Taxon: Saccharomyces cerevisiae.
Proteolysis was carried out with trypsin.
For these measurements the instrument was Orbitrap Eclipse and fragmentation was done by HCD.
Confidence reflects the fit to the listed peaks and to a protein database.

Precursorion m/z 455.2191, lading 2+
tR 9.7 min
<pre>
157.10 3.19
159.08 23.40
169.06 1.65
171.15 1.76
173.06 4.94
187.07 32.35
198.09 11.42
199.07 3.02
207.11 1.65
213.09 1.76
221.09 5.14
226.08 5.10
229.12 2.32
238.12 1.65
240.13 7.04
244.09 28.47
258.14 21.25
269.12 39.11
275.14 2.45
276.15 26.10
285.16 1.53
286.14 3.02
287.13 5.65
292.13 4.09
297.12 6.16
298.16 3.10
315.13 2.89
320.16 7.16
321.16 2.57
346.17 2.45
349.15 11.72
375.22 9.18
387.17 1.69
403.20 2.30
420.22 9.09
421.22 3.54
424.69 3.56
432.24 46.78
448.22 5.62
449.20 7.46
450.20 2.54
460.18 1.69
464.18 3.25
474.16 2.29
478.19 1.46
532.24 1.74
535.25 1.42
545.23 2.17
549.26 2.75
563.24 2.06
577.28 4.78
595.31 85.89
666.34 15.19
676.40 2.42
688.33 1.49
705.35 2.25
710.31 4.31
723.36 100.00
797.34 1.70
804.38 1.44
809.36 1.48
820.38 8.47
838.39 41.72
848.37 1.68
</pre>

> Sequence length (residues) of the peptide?
Residues: 9.

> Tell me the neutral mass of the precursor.
It is 908.424 Da, since (m/z − 1.00728) × 2 gives that value.

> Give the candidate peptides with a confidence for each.
ADGAYGVEK
ID confidence: near certain, 99%

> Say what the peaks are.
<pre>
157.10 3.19 int GV
159.08 23.40 a2
169.06 1.65 b2-18
171.15 1.76 none
173.06 4.94 int DG
187.07 32.35 b2
198.09 11.42 none
199.07 3.02 none
207.11 1.65 none
213.09 1.76 none
221.09 5.14 int YG
226.08 5.10 b3-18
229.12 2.32 int VE
238.12 1.65 none
240.13 7.04 none
244.09 28.47 b3
258.14 21.25 y2-18
269.12 39.11 none
275.14 2.45 none
276.15 26.10 y2
285.16 1.53 none
286.14 3.02 int GVE
287.13 5.65 a4
292.13 4.09 int GAY
297.12 6.16 b4-18
298.16 3.10 y5^2
315.13 2.89 b4
320.16 7.16 int YGV
321.16 2.57 none
346.17 2.45 none
349.15 11.72 int GAYG
375.22 9.18 y3
387.17 1.69 none
403.20 2.30 none
420.22 9.09 none
421.22 3.54 none
424.69 3.56 none
432.24 46.78 y4
448.22 5.62 none
449.20 7.46 int YGVE
450.20 2.54 none
460.18 1.69 b5-18
464.18 3.25 none
474.16 2.29 none
478.19 1.46 b5
532.24 1.74 none
535.25 1.42 none
545.23 2.17 none
549.26 2.75 none
563.24 2.06 none
577.28 4.78 none
595.31 85.89 y5
666.34 15.19 y6
676.40 2.42 none
688.33 1.49 none
705.35 2.25 y7-18
710.31 4.31 none
723.36 100.00 y7
797.34 1.70 none
804.38 1.44 none
809.36 1.48 none
820.38 8.47 y8-18
838.39 41.72 y8
848.37 1.68 none
</pre>